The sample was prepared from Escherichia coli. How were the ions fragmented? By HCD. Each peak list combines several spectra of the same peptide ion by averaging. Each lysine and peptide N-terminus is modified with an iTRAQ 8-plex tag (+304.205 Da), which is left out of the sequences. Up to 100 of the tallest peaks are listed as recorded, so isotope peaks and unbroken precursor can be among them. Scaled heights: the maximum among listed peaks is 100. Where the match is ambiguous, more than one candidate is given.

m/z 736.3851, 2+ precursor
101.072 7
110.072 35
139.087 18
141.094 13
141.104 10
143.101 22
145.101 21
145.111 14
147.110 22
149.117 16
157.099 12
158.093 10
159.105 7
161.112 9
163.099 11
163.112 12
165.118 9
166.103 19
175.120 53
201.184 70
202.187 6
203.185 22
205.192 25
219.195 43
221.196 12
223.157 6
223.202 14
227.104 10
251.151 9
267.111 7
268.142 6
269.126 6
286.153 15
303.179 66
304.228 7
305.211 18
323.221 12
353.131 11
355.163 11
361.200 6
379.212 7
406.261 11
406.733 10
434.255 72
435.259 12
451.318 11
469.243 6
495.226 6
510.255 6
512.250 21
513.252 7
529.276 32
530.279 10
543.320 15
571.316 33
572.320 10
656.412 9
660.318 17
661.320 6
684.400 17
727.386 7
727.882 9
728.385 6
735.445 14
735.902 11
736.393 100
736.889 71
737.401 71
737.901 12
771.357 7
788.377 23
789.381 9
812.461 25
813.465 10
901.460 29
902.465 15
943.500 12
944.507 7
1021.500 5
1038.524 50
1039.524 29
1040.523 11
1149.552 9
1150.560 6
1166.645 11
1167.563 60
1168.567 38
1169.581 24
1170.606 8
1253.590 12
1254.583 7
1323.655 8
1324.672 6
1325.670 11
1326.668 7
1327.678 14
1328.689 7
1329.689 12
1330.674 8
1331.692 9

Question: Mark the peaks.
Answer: 175.120 (y1 +R) | 303.179 (y2 +Q) | 529.276 (y4 +PE) | 660.318 (y5 +M) | 788.377 (y6 +Q) | 901.460 (y7 +L) | 1038.524 (y8 +H) | 434.255 (b1 +E) | 571.316 (b2 +H) | 684.400 (b3 +L) | 812.461 (b4 +Q) | 406.733 (b4++) | 943.500 (b5 +M) | 158.093 (y1-NH3) | 286.153 (y2-NH3) | 512.250 (y4-NH3) | 771.357 (y6-NH3) | 1021.500 (y8-NH3) | 406.261 (a1) | 543.320 (a2) | 656.412 (a3) | 727.386 (p-H2O++) | 727.882 (p-NH3++) | 736.393 (p++) | 223.157 (internal-HL-CO) | 227.104 (internal-PE) | 251.151 (internal-HL) | 355.163 (internal-PEQ) | 379.212 (internal-HLQ) | 510.255 (internal-HLQM) | 101.072 (Imm-Q) | 110.072 (Imm-H) | 305.211 (tag ion) | 435.259 (b1 isotope) | 513.252 (y4-NH3 isotope) | 530.279 (y4 isotope) | 572.320 (b2 isotope) | 661.320 (y5 isotope) | 728.385 (p-NH3++ isotope) | 736.889 (p++ isotope) | 737.401 (p++ 2nd isotope) | 737.901 (p++ 3rd isotope) | 789.381 (y6 isotope) | 813.465 (b4 isotope) | 902.465 (y7 isotope) | 944.507 (b5 isotope) | 1039.524 (y8 isotope) | 1040.523 (y8 2nd isotope)

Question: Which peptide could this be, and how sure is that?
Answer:
#1 EHLQMPEQR | 0.99

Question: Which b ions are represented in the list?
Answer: b1, b2, b3, b4 and b5.